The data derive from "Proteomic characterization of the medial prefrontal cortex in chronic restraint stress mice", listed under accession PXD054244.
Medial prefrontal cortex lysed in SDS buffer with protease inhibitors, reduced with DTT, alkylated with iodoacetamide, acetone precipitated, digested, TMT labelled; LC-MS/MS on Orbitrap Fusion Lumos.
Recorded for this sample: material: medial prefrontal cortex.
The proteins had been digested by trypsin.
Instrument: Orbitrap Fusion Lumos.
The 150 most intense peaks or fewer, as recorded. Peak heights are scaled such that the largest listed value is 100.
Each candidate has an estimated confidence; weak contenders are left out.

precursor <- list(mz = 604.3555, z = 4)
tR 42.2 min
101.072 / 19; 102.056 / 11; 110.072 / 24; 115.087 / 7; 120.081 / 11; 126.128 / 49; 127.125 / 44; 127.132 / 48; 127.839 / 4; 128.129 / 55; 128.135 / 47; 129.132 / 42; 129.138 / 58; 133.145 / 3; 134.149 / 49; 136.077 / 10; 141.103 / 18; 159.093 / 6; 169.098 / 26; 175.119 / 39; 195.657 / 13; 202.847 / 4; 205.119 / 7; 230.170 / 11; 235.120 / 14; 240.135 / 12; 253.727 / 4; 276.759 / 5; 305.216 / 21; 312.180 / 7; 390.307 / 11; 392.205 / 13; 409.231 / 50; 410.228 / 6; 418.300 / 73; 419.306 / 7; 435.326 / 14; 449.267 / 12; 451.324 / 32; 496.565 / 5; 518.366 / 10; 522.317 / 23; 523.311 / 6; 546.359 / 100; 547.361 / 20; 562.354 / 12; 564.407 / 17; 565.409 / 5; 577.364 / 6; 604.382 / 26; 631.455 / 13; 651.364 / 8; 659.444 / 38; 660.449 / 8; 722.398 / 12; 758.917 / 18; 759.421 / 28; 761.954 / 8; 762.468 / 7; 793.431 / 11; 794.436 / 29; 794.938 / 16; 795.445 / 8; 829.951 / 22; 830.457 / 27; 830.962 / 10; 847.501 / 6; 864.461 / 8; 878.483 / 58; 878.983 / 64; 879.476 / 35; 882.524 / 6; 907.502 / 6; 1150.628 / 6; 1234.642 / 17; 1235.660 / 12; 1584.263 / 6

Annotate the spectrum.
175.119 y1, 312.180 y2, 409.231 y3, 205.119 y3++, 522.317 y4, 651.364 y5, 722.398 y6, 793.431 y7, 758.917 y13++, 794.436 y14++, 829.951 y15++, 878.483 y16++, 418.300 b1, 546.359 b2, 659.444 b3, 761.954 b11++, 882.524 b14++, 392.205 y3-NH3, 390.307 a1, 518.366 a2, 631.455 a3, 141.103 int PA-CO, 169.098 int PA, 235.120 int PH, 240.135 int PAA, 101.072 imm(Q), 102.056 imm(E), 110.072 imm(H), 305.216 cleaved tag, 126.128 reporter ion, 127.125 reporter ion, 127.132 reporter ion, 128.129 reporter ion, 128.135 reporter ion, 129.132 reporter ion, 129.138 reporter ion, 133.145 reporter ion, 134.149 reporter ion, 419.306 b1 isotope, 547.361 b2 isotope, 660.449 b3 isotope, 759.421 y13++ isotope, 794.938 y14++ isotope, 795.445 y14++ 2nd isotope, 830.457 y15++ isotope, 830.962 y15++ 2nd isotope, 878.983 y16++ isotope

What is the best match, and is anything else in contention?
[TMTpro]-IQIPAAPIREEVAAEIPHR
Reliability: 99%

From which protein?
Exostosin-like 3 (Extl3, Q9WVL6), residues 537 to 555.

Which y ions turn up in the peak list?
y1, y2, y3, y4, y5, y6, y7, y13, y14, y15 and y16.

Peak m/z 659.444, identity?
The identity of the m/z 659.444 peak is b3: the first 3 residues (IQI), charge 1+.

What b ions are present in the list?
b1, b2, b3, b11 and b14.